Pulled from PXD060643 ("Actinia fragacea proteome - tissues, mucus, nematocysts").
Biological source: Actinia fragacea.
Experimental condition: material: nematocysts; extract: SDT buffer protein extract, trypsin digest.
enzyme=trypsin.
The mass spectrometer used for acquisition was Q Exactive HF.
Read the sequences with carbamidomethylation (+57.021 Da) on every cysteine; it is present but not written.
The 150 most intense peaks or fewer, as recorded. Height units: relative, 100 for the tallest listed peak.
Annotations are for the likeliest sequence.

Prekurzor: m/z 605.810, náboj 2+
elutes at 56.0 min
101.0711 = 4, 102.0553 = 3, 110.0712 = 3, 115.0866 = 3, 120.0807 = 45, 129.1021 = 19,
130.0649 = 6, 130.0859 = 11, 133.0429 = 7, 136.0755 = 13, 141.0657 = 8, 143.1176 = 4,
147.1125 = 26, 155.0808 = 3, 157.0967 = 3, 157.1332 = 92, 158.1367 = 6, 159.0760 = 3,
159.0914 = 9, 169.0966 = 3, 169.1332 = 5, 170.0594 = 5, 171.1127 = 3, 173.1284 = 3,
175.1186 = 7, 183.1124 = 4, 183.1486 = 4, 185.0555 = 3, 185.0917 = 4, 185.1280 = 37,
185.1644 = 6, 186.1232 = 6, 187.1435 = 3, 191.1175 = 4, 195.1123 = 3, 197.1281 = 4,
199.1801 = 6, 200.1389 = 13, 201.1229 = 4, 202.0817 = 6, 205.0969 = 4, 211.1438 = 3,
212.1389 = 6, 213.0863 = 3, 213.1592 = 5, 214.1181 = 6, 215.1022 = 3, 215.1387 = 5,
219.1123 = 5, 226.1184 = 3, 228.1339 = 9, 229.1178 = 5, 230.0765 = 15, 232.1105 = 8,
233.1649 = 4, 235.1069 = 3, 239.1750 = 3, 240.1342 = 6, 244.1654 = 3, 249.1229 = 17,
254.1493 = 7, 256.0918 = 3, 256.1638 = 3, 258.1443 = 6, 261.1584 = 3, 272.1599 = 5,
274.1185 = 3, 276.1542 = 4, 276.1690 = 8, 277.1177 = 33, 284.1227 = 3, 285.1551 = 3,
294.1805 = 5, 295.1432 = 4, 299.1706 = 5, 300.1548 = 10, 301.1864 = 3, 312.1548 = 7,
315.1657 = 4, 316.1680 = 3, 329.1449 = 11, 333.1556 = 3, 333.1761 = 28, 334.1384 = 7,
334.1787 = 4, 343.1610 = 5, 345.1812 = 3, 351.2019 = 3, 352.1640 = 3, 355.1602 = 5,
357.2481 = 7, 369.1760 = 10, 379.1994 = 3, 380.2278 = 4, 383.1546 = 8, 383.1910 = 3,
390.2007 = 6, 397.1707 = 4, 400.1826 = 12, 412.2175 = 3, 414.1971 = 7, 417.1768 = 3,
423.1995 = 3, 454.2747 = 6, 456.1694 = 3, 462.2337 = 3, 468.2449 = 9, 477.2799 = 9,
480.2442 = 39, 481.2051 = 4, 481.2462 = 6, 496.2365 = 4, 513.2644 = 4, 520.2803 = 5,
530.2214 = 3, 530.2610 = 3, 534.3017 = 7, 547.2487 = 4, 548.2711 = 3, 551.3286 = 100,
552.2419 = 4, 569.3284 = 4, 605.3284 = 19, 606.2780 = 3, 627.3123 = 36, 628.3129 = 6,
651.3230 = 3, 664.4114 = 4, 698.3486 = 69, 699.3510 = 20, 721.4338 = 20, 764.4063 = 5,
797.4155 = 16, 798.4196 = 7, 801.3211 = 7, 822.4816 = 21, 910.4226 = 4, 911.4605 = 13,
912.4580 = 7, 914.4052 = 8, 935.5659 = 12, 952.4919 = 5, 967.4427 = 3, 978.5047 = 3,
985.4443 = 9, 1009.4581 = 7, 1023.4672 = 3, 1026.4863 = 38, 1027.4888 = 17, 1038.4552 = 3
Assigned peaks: 147.1125 y1, 276.1542 y2, 333.1761 y3, 480.2442 y4, 627.3123 y5, 698.3486 y6, 797.4155 y7, 911.4605 y8, 1026.4863 y9, 185.1280 b2, 300.1548 b3, 414.1971 b4, 513.2644 b5, 129.1021 y1-H2O, 130.0859 y1-NH3, 258.1443 y2-H2O, 315.1657 y3-H2O, 462.2337 y4-H2O, 1009.4581 y9-NH3, 397.1707 b4-NH3, 496.2365 b5-NH3, 157.1332 a2, 272.1599 a3, 143.1176 int(VA-CO), 171.1127 int(VA), 186.1232 int(NV-CO), 191.1175 int(AF-CO), 201.1229 int(LD-CO), 202.0817 int(DN-CO), 205.0969 int(FG), 214.1181 int(NV), 219.1123 int(AF), 229.1178 int(LD), 230.0765 int(DN), 285.1551 int(NVA), 295.1432 int(FF), 329.1449 int(DNV), 334.1384 int(FGE), 343.1610 int(LDN), 352.1640 int(FFG), 400.1826 int(DNVA), 423.1995 int(AFFG), 481.2051 int(FFGE), 102.0553 immonium E, 120.0807 immonium F, 158.1367 a2 iso1, 334.1787 y3 iso1, 481.2462 y4 iso1, 628.3129 y5 iso1, 699.3510 y6 iso1, 798.4196 y7 iso1, 912.4580 y8 iso1, 1027.4888 y9 iso1
Peptide candidates:
* ALDNVAFFGEK [firm]
Modifications: none; Formula: C56H83N13O17; Calculated monoisotopic mass: 1209.6030 Da; Share of listed intensity explained: 52%; Cleavages seen: 9 of 10; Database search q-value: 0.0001; From protein: procollagen-proline 4-dioxygenase (LOC116299395, A0A6P8IE07); Position in protein: 246-256
Probable co-eluting peptide: NLALFCDTMK [z=2] - 228.1339 b2, 299.1706 b3, 379.1994 y3, 801.3211 y6, 914.4052 y7, 985.4443 y8